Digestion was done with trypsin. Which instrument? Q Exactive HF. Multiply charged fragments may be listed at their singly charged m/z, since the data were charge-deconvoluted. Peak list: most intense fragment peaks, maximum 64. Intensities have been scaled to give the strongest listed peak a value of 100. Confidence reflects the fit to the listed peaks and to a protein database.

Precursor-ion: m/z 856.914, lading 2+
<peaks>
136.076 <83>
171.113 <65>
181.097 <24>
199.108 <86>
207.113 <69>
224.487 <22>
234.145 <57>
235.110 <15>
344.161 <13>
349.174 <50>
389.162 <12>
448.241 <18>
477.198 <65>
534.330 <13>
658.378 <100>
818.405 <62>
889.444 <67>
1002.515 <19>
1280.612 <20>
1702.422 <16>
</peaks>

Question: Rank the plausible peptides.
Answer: AYPTYDLAC[+57.0215]PLVDSK (0.99)

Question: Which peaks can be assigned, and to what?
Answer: 234.15 [y2 +SK], 349.17 [y3 +D], 448.24 [y4 +V], 658.38 [y6 +PL], 818.41 [y7 +C[+57.0215]], 889.44 [y8 +A], 1002.52 [y9 +L], 1280.61 [y11 +YD], 235.11 [b2 +AY], 207.11 [a2], 171.11 [int(PT-CO)], 181.10 [int(PT-H2O)], 199.11 [int(PT)], 477.20 [int(PTYD)], 136.08 [immonium Y]

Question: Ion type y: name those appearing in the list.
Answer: y2, y3, y4, y6, y7, y8, y9 and y11.

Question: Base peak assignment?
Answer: m/z 658.378 is y6: the last 6 residues (PLVDSK), charge 1+.